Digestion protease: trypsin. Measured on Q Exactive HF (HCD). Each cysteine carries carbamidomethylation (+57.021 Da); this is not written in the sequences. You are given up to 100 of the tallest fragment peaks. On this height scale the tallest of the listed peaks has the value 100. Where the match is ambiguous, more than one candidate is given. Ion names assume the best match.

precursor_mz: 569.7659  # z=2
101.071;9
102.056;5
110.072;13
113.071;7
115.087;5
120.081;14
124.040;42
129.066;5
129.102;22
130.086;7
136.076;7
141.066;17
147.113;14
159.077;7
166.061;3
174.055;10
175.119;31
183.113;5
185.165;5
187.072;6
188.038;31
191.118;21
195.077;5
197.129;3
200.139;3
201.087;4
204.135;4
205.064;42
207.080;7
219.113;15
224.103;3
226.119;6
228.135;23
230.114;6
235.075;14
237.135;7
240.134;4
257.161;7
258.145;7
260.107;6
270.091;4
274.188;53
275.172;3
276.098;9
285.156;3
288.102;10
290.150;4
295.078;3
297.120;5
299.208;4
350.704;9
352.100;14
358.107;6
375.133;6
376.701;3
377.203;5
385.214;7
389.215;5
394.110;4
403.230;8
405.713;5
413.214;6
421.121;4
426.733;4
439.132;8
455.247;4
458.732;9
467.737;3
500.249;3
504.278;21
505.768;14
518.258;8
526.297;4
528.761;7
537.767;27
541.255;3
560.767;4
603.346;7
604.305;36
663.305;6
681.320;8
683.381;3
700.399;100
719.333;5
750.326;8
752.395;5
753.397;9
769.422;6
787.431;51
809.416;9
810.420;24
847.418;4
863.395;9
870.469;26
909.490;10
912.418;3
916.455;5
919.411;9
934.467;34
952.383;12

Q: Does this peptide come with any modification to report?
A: Yes: oxidation on M2 and oxidation on M3.

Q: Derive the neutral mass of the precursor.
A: 1137.517 Da, found by subtracting 1.00728 from the m/z and multiplying the difference by 2.

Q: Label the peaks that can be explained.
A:
175.119: y1
274.188: y2
403.230: y3
504.278: y4
603.346: y5
700.399: y6
350.704: y6++
787.431: y7
934.467: y8
467.737: y8++
541.255: y9++
205.064: b2
352.100: b3
439.132: b4
257.161: y2-NH3
769.422: y7-H2O
870.469: y8-CH4SO
916.455: y8-H2O
458.732: y8-H2O++
141.066: b2-CH4SO
288.102: b3-CH4SO
375.133: b4-CH4SO
421.121: b4-H2O
537.767: precursor-CH4SO++
102.056: Imm-E

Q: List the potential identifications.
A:
1. GM[+15.9949]M[+15.9949]SPVTEVR: 99%
Probably mixed in: AGVVGPELHEK [z=2] - b2 129.066, y1 147.113, b3 228.135, y3 413.214, y4 526.297, y6 752.395, y7 809.416